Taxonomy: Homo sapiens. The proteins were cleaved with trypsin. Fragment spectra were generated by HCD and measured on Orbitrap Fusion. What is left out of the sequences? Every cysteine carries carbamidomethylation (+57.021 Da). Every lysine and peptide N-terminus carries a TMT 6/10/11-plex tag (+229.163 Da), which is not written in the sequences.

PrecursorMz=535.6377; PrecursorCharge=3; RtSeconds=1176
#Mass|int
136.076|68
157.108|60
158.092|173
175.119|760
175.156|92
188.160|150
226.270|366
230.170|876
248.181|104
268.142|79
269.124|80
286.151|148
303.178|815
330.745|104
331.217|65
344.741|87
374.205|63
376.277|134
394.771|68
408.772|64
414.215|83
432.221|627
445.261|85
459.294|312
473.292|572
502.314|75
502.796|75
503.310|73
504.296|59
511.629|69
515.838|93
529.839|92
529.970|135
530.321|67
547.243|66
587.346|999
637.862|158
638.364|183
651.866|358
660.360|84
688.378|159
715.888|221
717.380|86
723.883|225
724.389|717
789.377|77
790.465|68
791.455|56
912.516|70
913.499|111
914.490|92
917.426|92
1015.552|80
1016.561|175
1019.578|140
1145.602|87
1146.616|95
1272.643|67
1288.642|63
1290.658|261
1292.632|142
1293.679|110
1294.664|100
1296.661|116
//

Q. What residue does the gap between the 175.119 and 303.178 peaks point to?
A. The gap is 128.059, which matches glutamine (Q), residue mass 128.059.

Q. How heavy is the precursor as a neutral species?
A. In daltons, 1603.891, from (m/z − 1.00728) × 3.

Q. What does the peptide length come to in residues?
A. The peptide has 9 residues.

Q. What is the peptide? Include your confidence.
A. TKQEIDEQR, near certain

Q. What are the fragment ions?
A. 587.346 -> b6++, 230.170 -> cleaved tag, 303.178 -> y2, 175.119 -> y1, 432.221 -> y3, 473.292 -> b4++, 651.866 -> b7++, 715.888 -> b8++, 158.092 -> y1-NH3, 286.151 -> y2-NH3, 529.970 -> p-NH3+++, 529.839 -> b5++, 917.426 -> y7, 344.741 -> b2++, 414.215 -> y3-H2O, 789.377 -> y6, 547.243 -> y4, 331.217 -> b1, 408.772 -> b3++, 157.108 -> y1-H2O

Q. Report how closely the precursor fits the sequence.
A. Theory gives m/z 535.6385; the error is then -1.4 ppm.